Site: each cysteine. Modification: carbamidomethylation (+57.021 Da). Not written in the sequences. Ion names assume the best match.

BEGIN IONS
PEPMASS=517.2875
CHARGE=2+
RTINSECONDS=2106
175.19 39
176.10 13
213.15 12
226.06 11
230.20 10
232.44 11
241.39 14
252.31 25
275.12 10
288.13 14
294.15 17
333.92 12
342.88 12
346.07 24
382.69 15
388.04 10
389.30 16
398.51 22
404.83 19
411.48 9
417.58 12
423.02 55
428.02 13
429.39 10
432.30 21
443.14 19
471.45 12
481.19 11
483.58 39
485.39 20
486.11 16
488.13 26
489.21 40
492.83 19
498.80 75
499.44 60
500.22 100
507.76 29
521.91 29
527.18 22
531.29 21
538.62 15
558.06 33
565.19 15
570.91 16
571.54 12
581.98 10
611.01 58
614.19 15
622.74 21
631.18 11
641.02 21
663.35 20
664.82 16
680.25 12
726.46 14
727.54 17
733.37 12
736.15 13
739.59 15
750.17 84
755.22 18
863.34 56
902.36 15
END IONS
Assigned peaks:
* 294.15 = y2
* 423.02 = y3
* 521.91 = y4
* 750.17 = y6
* 863.34 = y7
* 432.30 = y7²⁺
* 489.21 = y8²⁺
* 611.01 = b6
Best match: GIIDLVEM[Oxidation]K [fairly confident, 95%]
Mods: oxidation on M8
Molecular formula: C45H80N10O15S
Precursor error: +7.6 ppm
Intensity explained: 24%
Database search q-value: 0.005
Taxon: Trichococcus patagoniensis
Neutral mass: 1032.560 Da

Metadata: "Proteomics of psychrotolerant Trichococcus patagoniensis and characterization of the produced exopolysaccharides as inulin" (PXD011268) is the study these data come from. Biological source: Trichococcus patagoniensis. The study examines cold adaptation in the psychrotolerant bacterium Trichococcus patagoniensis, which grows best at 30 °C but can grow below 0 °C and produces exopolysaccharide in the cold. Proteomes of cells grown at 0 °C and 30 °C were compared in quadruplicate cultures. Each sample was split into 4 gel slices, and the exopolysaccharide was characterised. Sample details: strain: DSM 18806T; material: cells; treatment: growth at 0 °C; extract: French press lysate, in-gel tryptic digest; fraction: gel slice b. The protease here was trypsin. The instrument in this experiment was LTQ Orbitrap; ions were fragmented by CID. Fragment masses are of low resolution, good to about 0.5 m/z.